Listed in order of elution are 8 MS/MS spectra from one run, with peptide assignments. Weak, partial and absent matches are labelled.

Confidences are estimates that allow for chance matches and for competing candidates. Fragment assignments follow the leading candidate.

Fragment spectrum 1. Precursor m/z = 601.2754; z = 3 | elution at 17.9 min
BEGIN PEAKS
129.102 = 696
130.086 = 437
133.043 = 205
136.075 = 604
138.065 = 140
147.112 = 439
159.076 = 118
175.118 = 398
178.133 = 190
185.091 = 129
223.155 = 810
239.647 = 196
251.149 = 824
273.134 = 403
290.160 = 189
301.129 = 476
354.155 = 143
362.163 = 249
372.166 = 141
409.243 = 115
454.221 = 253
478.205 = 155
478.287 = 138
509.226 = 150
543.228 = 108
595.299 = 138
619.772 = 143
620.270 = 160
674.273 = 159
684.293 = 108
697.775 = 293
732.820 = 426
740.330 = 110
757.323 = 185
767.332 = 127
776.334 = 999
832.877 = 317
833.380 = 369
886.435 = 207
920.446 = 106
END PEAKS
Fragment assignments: y(1) +R 175.118 | y(3) +FR 478.287 | y(3)²⁺ 239.647 | y(6)²⁺ +E(+57.02)QD 454.221 | y(9)²⁺ +SED 619.772 | y(10)²⁺ +E 684.293 | y(11)²⁺ +P 732.820 | y(12)²⁺ +S 776.334 | y(13)²⁺ +L 832.877 | b(2) +HL 251.149 | y(12)-H2O²⁺ 767.332 | a(2) 223.155 | int(SP) 185.091 | y(9)²⁺ 13C 620.270 | y(13)²⁺ 13C 833.380
First choice: HLSPESEDE(+57.02)QDFRR
Reliability: very low, 30%
Competing matches: HLSPESEDEQD(+57.02)FRR, very low, 30%; HLSPESED(+57.02)EQDFRR, very low, 5%; HLSPESE(+57.02)DEQDFRR, very low, 5%; other, very low, 30%
Same sequence; the site is what is uncertain.

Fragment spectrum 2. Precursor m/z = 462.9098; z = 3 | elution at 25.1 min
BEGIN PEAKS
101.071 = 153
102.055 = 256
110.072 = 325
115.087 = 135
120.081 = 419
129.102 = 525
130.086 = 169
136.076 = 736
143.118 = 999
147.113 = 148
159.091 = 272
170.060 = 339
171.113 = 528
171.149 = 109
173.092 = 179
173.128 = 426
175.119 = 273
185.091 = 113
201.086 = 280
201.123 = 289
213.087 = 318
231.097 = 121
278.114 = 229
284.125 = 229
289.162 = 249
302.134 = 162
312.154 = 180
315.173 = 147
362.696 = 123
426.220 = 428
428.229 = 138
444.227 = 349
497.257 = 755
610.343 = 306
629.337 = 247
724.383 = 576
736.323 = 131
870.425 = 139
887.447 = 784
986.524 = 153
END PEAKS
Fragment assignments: y(1) +R 175.119 | y(3) +H(+57.02)G 426.220 | y(4) +A 497.257 | y(5) +I 610.343 | y(6) +N 724.383 | y(6)²⁺ 362.696 | y(7) +Y 887.447 | y(7)²⁺ 444.227 | y(8) +V 986.524 | b(2) +VA 171.113 | y(7)-NH3 870.425 | a(2) 143.118 | int(AE-CO) 173.092 | int(TV-CO) 173.128 | int(AE) 201.086 | int(TV) 201.123 | int(ET-H2O) 213.087 | int(ET) 231.097 | int(YN) 278.114 | int(AET-H2O) 284.125 | int(AET) 302.134 | Imm-E 102.055 | Imm-H 110.072 | Imm-Y 136.076
First choice: VAETVYNIAH(+57.02)GR
Reliability: low, 45%
Competing matches: other, low, 55%

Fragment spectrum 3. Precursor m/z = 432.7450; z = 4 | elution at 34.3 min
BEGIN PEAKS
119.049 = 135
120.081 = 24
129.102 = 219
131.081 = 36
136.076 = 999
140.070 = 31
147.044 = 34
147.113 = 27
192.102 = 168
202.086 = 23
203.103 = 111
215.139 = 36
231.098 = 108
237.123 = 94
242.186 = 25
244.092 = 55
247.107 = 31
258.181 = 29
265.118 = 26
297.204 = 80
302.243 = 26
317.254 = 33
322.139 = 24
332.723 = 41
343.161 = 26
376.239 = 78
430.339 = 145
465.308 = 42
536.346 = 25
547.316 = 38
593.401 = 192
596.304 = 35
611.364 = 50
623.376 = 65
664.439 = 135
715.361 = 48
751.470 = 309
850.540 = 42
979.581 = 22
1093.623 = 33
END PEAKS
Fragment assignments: y(1) +K 147.113 | y(2) +K(+42.05) 317.254 | y(3) +L 430.339 | y(4) +Y 593.401 | y(4)²⁺ 297.204 | y(5) +A 664.439 | y(5)²⁺ 332.723 | y(6) +S 751.470 | y(6)²⁺ 376.239 | y(7) +V 850.540 | y(8) +E 979.581 | y(9) +N 1093.623 | y(9)²⁺ 547.316 | y(10)²⁺ +K 611.364 | b(2) +YT 265.118 | y(1)-H2O 129.102 | b(2)-H2O 247.107 | a(2) 237.123 | int(TE-CO) 203.103 | int(TE) 231.098 | int(IK) 242.186 | int(NE) 244.092 | int(SAY) 322.139 | int(NEV) 343.161 | Imm-Y 136.076
First choice: YTEIKNEVSAYLK(+42.05)K
Reliability: high, 90%
Competing matches: none

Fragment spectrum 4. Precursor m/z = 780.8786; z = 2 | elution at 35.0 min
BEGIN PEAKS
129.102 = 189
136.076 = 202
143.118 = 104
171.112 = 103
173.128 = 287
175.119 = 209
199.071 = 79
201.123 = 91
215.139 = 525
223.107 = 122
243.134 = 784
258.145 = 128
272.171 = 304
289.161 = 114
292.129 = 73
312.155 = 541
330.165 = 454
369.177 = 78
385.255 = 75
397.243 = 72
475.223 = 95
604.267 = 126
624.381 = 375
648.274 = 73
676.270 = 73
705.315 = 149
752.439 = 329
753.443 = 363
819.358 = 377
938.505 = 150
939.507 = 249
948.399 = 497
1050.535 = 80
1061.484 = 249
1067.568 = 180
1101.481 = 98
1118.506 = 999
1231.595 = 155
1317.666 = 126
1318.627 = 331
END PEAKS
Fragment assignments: y(1) +R 175.119 | y(2) +N 289.161 | y(3) +E(+57.02) 475.223 | y(4) +E 604.267 | y(5) +T 705.315 | y(6) +N 819.358 | y(7) +E 948.399 | y(8) +L 1061.484 | y(9) +G 1118.506 | y(10) +I 1231.595 | y(11) +S 1318.627 | b(2) +LE 243.134 | b(3) +S 330.165 | y(9)-NH3 1101.481 | b(3)-H2O 312.155 | a(2) 215.139 | int(IG-CO) 143.118 | int(IG) 171.112 | int(SI-CO) 173.128 | int(SI) 201.123 | int(SIG) 258.145
First choice: LESIGLENTEE(+57.02)NR
Reliability: moderate, 70%
Competing matches: LESIGLENTE(+57.02)ENR, very low, 5%; other, very low, 25%
Same sequence; the site is what is uncertain.

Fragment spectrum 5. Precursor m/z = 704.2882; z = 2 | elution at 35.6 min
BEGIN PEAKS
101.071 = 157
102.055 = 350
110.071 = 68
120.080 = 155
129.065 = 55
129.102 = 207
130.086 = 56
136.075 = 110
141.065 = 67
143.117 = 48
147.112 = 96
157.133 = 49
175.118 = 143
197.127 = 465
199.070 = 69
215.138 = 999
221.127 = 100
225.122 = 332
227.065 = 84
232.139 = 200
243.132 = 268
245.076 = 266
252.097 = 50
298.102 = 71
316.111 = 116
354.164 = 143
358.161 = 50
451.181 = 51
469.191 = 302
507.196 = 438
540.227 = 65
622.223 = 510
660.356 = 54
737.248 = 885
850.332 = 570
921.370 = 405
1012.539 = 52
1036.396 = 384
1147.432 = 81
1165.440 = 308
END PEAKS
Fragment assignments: y(1) +R 175.118 | y(3) +C(+57.02)D(+57.02) 507.196 | y(4) +D 622.223 | y(5) +D 737.248 | y(6) +L 850.332 | y(7) +A 921.370 | y(8) +D 1036.396 | y(9) +E 1165.440 | b(2) +EL 243.132 | y(9)-H2O 1147.432 | b(2)-H2O 225.122 | b(3)-H2O 354.164 | b(4)-H2O 469.191 | b(5)-H2O 540.227 | a(1) 102.055 | a(2) 215.138 | int(ED-H2O) 227.065 | int(ED) 245.076 | int(EDA-H2O) 298.102 | int(EDA) 316.111 | int(LED) 358.161
First choice: ELEDALDDC(+57.02)D(+57.02)R
Reliability: moderate, 70%
Competing matches: other, very low, 30%

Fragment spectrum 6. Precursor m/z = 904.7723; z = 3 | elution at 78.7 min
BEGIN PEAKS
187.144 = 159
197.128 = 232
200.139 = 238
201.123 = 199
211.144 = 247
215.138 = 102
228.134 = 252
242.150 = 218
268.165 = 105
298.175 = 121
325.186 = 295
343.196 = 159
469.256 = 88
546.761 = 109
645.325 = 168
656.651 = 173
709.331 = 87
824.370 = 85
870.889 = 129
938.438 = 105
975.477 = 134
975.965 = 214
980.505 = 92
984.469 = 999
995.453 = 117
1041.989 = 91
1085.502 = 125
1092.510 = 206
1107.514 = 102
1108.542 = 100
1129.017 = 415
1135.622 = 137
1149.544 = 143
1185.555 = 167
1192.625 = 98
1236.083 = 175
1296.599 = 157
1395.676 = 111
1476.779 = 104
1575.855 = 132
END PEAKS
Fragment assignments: y(3) +FFR 469.256 | y(7) 938.438 | y(8) +G 995.453 | y(9) +P 1092.510 | y(9)²⁺ 546.761 | y(10) +G 1149.544 | y(11) +F 1296.599 | y(12) +V 1395.676 | y(18)²⁺ 1041.989 | y(19)²⁺ +S 1085.502 | y(20)²⁺ +S 1129.017 | y(21)²⁺ +L 1185.555 | y(22)²⁺ +T 1236.083 | b(3) +AAV 242.150 | b(4) +T 343.196 | b(11) 1107.514 | y(5)-H2O 709.331 | y(6)-NH3 824.370 | b(4)-H2O 325.186 | int(TL-CO) 187.144 | int(TL-H2O) 197.128 | int(IN-CO) 200.139 | int(VT) 201.123 | int(PI) 211.144 | int(TL) 215.138 | int(IN) 228.134
First choice: AAVTLSSDPINPIVFGPGPNEEFFR with a calcium ion in place of two protons (+37.947 Da) (unlocalised)
Reliability: high, 90%
Competing matches: none

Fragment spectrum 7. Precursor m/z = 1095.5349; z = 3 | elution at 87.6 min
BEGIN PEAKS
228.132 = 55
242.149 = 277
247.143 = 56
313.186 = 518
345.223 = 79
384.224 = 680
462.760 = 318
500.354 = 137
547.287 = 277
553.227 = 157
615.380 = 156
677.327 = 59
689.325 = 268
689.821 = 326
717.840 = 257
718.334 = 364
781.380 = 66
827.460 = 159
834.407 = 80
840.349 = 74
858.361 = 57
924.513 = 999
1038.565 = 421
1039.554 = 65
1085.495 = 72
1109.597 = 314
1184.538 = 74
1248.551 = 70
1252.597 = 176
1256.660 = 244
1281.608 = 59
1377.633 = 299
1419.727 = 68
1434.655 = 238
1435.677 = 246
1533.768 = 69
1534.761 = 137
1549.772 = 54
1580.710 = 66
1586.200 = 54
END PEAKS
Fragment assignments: y(4) 500.354 | y(5) +D 615.380 | y(7) +PD 827.460 | y(8) +P 924.513 | y(8)²⁺ 462.760 | y(9) +N 1038.565 | y(10) +A 1109.597 | y(11) +F 1256.660 | y(12) +Y 1419.727 | y(13) +N 1533.768 | y(23)²⁺ 1252.597 | b(2) +(+57.02)-AL 242.149 | b(3) +A 313.186 | b(4) +A 384.224 | b(5) +Y 547.287 | b(7) +FS 781.380 | int(LN) 228.132 | int(PPEGGD) 553.227
First choice: (+57.02)-ALAAYFSPPEGGDFGTLNYFANPPDDLVLR
Reliability: low, 40%
Competing matches: other, low, 60%

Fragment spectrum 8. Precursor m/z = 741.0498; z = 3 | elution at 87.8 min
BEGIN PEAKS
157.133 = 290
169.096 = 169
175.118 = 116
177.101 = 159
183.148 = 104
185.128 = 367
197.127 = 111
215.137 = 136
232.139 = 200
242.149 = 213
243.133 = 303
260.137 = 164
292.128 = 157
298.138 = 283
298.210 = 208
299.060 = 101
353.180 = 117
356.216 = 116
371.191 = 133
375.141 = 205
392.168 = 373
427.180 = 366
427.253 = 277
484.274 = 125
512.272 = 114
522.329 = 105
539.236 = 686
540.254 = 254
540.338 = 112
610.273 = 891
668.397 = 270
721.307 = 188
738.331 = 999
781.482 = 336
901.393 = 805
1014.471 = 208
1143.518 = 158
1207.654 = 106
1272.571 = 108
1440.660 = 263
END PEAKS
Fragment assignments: -
First choice: not identified

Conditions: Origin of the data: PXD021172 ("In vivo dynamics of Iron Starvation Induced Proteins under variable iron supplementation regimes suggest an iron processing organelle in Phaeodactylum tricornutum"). Source organism: Phaeodactylum tricornutum. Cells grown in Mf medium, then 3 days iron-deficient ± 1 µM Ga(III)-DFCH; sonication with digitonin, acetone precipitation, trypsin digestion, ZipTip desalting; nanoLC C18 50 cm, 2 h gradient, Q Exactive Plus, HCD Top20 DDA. Experimental condition: material: cells. The peptides come from proteins digested with trypsin. Data acquired on Q Exactive Plus.